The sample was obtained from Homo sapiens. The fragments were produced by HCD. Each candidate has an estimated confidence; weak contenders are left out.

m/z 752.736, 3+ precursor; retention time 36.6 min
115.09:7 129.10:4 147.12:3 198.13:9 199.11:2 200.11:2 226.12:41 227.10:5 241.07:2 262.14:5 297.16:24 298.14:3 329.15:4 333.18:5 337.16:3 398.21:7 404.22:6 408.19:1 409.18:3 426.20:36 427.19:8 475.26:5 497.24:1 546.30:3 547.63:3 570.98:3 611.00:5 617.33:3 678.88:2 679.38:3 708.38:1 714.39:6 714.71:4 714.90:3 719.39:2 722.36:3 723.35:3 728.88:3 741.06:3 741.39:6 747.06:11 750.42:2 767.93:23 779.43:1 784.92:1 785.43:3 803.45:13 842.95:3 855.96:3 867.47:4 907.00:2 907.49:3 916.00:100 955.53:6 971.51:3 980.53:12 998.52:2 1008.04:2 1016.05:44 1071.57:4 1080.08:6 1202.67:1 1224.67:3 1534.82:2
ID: PQAEPQAPGRPTAPGLAAAAAADK (prob. 99%)
PTMs: none
Backbone bonds with an ion: 18 of 23
Source protein: Protein FAM8A1 (FAM8A1, Q9UBU6)
Position in protein: 43-66
Observed mass: 2255.186 Da
Residues whose order the peaks leave open: G9-R10, P11-A13, P14-L16
Interpreted peaks: 147.12 = y1, 262.14 = y2, 333.18 = y3, 404.22 = y4, 475.26 = y5, 546.30 = y6, 617.33 = y7, 955.53 = y11, 1224.67 = y14, 719.39 = y16²⁺, 767.93 = y17²⁺, 803.45 = y18²⁺, 867.47 = y19²⁺, 916.00 = y20²⁺, 980.53 = y21²⁺, 1016.05 = y22²⁺, 1080.08 = y23²⁺, 226.12 = b2, 297.16 = b3, 426.20 = b4, 722.36 = b7, 784.92 = b16²⁺, 855.96 = b18²⁺, 129.10 = y1-H2O, 907.00 = y20-H2O²⁺, 907.49 = y20-NH3²⁺, 971.51 = y21-H2O²⁺, 408.19 = b4-H2O, 409.18 = b4-NH3, 198.13 = a2, 398.21 = a4, 747.06 = prec-NH3³⁺, 199.11 = internal PT, 200.11 = internal QA, 227.10 = internal EP, 298.14 = internal AEP, 329.15 = internal QAE